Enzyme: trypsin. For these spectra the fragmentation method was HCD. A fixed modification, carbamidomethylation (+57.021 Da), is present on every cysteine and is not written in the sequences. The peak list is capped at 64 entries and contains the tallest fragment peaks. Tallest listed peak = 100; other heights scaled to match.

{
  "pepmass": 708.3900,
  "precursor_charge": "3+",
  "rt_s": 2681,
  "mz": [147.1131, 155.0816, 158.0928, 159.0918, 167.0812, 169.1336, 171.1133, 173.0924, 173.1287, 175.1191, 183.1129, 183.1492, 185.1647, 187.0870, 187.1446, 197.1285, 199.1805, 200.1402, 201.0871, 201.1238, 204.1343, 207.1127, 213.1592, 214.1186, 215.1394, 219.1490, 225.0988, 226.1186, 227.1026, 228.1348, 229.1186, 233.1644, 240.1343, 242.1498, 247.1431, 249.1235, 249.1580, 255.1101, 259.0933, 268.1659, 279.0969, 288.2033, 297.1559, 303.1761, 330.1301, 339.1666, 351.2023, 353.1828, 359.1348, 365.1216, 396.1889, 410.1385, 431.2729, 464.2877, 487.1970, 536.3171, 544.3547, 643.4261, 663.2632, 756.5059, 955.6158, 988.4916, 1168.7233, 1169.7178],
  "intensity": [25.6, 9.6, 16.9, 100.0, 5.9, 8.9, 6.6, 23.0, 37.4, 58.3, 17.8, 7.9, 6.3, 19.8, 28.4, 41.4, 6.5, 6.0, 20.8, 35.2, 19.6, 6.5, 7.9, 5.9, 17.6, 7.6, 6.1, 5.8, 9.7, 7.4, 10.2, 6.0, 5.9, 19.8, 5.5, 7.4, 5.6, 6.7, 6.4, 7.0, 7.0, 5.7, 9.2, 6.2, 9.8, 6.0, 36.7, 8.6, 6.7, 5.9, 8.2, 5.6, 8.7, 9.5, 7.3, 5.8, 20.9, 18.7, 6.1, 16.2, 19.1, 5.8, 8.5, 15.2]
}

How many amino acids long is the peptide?
20 residues.

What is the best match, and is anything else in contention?
DGWQLQVQGGVAQLVIKGAR
ID confidence: 0.90
Alternative assignments: none close

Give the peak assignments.
| m/z | ion |
|---|---|
| 158.0928 | y1-17 |
| 159.0918 | imm(W) |
| 175.1191 | y1 |
| 214.1186 | internal GGV |
| 228.1348 | internal GVA |
| 303.1761 | y3 |
| 359.1348 | b3 |
| 431.2729 | y4 |
| 487.1970 | b4 |
| 544.3547 | y5 |
| 643.4261 | y6 |
| 756.5059 | y7 |
| 955.6158 | y9 |
| 1168.7233 | y12 |

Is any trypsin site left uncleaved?
Cleavage did not occur after K17; the total is 1.

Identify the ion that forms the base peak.
For m/z 159.0918, the assignment is imm(W): the immonium ion of tryptophan.

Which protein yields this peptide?
Secreted and transmembrane protein 1 (SECTM1, Q8WVN6), residues 89 to 108.

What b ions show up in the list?
b3 and b4.